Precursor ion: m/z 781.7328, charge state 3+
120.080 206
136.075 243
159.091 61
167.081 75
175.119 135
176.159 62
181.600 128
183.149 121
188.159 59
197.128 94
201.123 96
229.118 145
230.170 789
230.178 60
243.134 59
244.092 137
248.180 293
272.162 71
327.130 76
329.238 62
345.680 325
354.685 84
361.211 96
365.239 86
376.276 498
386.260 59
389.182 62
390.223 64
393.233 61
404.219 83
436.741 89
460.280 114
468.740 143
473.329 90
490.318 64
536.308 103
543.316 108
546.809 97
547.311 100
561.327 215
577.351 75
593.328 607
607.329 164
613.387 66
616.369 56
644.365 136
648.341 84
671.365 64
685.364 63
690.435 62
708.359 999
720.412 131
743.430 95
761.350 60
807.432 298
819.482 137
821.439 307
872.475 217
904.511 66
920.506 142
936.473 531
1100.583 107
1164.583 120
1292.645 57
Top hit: [TMT6plex]-MVTM[Oxidation]VEIDQMVIDGC[Carbamidomethyl]K[TMT6plex]
Estimated probability: 99%
Monoisotopic mass: 2342.1760 Da
Explained intensity: 63%
Cleavages seen: 14 of 15
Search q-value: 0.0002
Measured neutral mass: 2342.177 Da
Matched peaks:
  201.123 int(VT)
  229.118 int(VE)
  230.170 whole tag
  243.134 int(EI)
  244.092 int(DQ)
  345.680 y4-H2O++
  354.685 y4++
  361.211 b1
  376.276 y1
  460.280 b2
  536.308 y2
  543.316 b3-H2O
  561.327 b3
  593.328 y3
  644.365 b4-CH4SO
  708.359 b4
  743.430 b5-CH4SO
  807.432 b5
  821.439 y5
  872.475 b6-CH4SO
  920.506 y6
  936.473 b6
  1100.583 b8-CH4SO
  1164.583 b8
  1292.645 b9

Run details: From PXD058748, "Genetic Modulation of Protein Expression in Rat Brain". Sample from Rattus norvegicus. The sample: material: whole brain. The proteins had been digested by trypsin. The measurements used Orbitrap Fusion as the mass spectrometer and HCD for fragmentation.